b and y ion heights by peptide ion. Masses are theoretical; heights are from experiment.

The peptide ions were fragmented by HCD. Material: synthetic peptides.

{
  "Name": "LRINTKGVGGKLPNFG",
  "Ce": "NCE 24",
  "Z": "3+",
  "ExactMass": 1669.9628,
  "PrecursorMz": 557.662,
  "peak_mz": [223.108, 270.192, 363.735, 392.245, 434.203, 441.780, 444.751, 470.290, 473.261, 497.319, 537.309, 547.287, 562.849, 598.367, 619.391, 667.917, 701.396, 724.938, 726.462, 732.404, 783.484, 789.425, 888.494, 945.515],
  "RelativeIntensity": [41, 7, 48, 30, 41, 100, 4, 7, 4, 11, 15, 11, 22, 56, 81, 7, 4, 56, 41, 19, 7, 93, 11, 56],
  "annotation": ["y(2)", "b(2)", "b(6)^2", "b(7)^2", "y(4)", "b(8)^2", "y(9)^2", "b(9)^2", "y(10)^2", "b(4)", "y(11)^2", "y(5)", "b(11)^2", "b(5)", "b(12)^2", "b(13)^2", "y(14)^2", "b(14)^2", "b(6)", "y(7)", "b(7)", "y(8)", "y(9)", "y(10)"]
}

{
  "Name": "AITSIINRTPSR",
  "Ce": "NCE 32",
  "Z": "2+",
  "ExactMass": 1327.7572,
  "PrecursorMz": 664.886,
  "peak_mz": [175.119, 185.128, 286.176, 359.204, 373.208, 422.243, 460.251, 478.785, 486.292, 522.301, 572.825, 616.353, 629.367, 730.395, 843.480, 869.520, 970.568, 1043.596, 1144.643, 1154.653],
  "RelativeIntensity": [100, 87, 27, 45, 32, 6, 47, 10, 15, 19, 62, 8, 13, 6, 14, 26, 28, 8, 10, 46],
  "annotation": ["y(1)", "b(2)", "b(3)", "y(3)", "b(4)", "y(7)^2", "y(4)", "y(8)^2", "b(5)", "y(9)^2", "y(10)^2", "y(5)", "y(11)^2", "y(6)", "y(7)", "b(8)", "b(9)", "y(9)", "y(10)", "b(11)"]
}

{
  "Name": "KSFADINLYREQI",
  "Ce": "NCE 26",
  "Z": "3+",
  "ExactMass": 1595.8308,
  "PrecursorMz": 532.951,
  "peak_mz": [132.102, 216.134, 260.160, 275.137, 331.679, 354.687, 363.203, 388.701, 389.203, 411.229, 434.240, 445.243, 468.251, 545.304, 549.267, 604.825, 662.351, 669.346, 708.367, 733.375, 776.394, 821.452, 889.478, 935.495],
  "RelativeIntensity": [22, 3, 2, 2, 5, 4, 3, 10, 4, 9, 8, 4, 3, 31, 84, 7, 46, 25, 100, 48, 64, 33, 11, 11],
  "annotation": ["y(1)", "b(2)", "y(2)", "b(5)^2", "b(6)^2", "y(5)^2", "b(3)", "b(7)^2", "y(3)", "y(6)^2", "b(4)", "b(8)^2", "y(7)^2", "y(4)", "b(5)", "b(10)^2", "b(6)", "b(11)^2", "y(5)", "b(12)^2", "b(7)", "y(6)", "b(8)", "y(7)"]
}

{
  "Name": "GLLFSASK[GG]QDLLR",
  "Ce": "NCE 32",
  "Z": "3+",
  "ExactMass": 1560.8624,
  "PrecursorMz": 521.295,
  "peak_mz": [171.113, 175.119, 284.197, 288.203, 401.287, 443.759, 487.275, 516.314, 522.793, 566.309, 639.844, 644.373, 696.386, 886.510, 973.543, 1044.580, 1131.612],
  "RelativeIntensity": [65, 39, 44, 27, 37, 20, 68, 60, 42, 96, 98, 100, 26, 39, 83, 42, 64],
  "annotation": ["b(2)", "y(1)", "b(3)", "y(2)", "y(3)", "y(6)^2", "y(7)^2", "y(4)", "y(8)^2", "y(9)^2", "y(10)^2", "y(5)", "y(11)^2", "y(6)", "y(7)", "y(8)", "y(9)"]
}

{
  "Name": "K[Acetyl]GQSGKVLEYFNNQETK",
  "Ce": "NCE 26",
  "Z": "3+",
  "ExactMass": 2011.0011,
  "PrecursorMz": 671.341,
  "peak_mz": [147.113, 228.134, 248.160, 356.193, 364.208, 367.177, 377.203, 420.751, 440.712, 443.225, 485.272, 500.246, 505.262, 522.243, 566.803, 619.305, 628.341, 640.338, 697.359, 727.410, 733.348, 785.399, 818.410, 828.915, 840.494, 880.416, 882.931, 892.944, 921.455, 969.536, 1043.479, 1132.600, 1172.522, 1285.606, 1384.674],
  "RelativeIntensity": [14, 40, 30, 29, 18, 4, 10, 23, 18, 14, 60, 4, 11, 35, 61, 33, 16, 14, 6, 45, 100, 22, 4, 47, 23, 99, 5, 26, 60, 56, 85, 20, 57, 17, 3],
  "annotation": ["y(1)", "b(2)", "y(2)", "b(3)", "b(7)^2", "y(6)^2", "y(3)", "b(8)^2", "y(7)^2", "b(4)", "b(9)^2", "b(5)", "y(4)", "y(8)^2", "b(10)^2", "y(5)", "b(6)", "b(11)^2", "b(12)^2", "b(7)", "y(6)", "y(13)^2", "b(14)^2", "y(14)^2", "b(8)", "y(7)", "b(15)^2", "y(15)^2", "y(16)^2", "b(9)", "y(8)", "b(10)", "y(9)", "y(10)", "y(11)"]
}

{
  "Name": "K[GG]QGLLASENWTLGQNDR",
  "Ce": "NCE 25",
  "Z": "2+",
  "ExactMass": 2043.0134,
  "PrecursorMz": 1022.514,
  "peak_mz": [175.119, 290.146, 371.204, 404.189, 428.225, 532.247, 541.309, 589.269, 654.393, 702.353, 725.430, 803.401, 812.462, 941.505, 989.480, 1055.548, 1103.523, 1232.565, 1241.627, 1319.597, 1342.675, 1390.635, 1455.759, 1503.719, 1673.824],
  "RelativeIntensity": [24, 5, 59, 22, 11, 9, 52, 83, 73, 43, 71, 58, 16, 18, 33, 14, 39, 30, 23, 97, 13, 100, 22, 63, 54],
  "annotation": ["y(1)", "y(2)", "b(2)", "y(3)", "b(3)", "y(4)", "b(4)", "y(5)", "b(5)", "y(6)", "b(6)", "y(7)", "b(7)", "b(8)", "y(8)", "b(9)", "y(9)", "y(10)", "b(10)", "y(11)", "b(11)", "y(12)", "b(12)", "y(13)", "y(15)"]
}

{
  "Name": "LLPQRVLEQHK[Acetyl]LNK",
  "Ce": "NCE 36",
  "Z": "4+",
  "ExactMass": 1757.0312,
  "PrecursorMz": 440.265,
  "peak_mz": [147.113, 227.175, 261.156, 341.206, 374.240, 384.224, 405.235, 478.944, 511.295, 544.345, 653.883, 681.404, 717.912, 766.439, 809.463, 938.505],
  "RelativeIntensity": [82, 66, 95, 38, 51, 11, 3, 9, 79, 100, 13, 52, 34, 17, 5, 11],
  "annotation": ["y(1)", "b(2)", "y(2)", "y(5)^2", "y(3)", "y(9)^3", "y(6)^2", "y(11)^3", "y(12)^3", "y(4)", "y(10)^2", "y(5)", "y(11)^2", "y(12)^2", "y(6)", "y(7)"]
}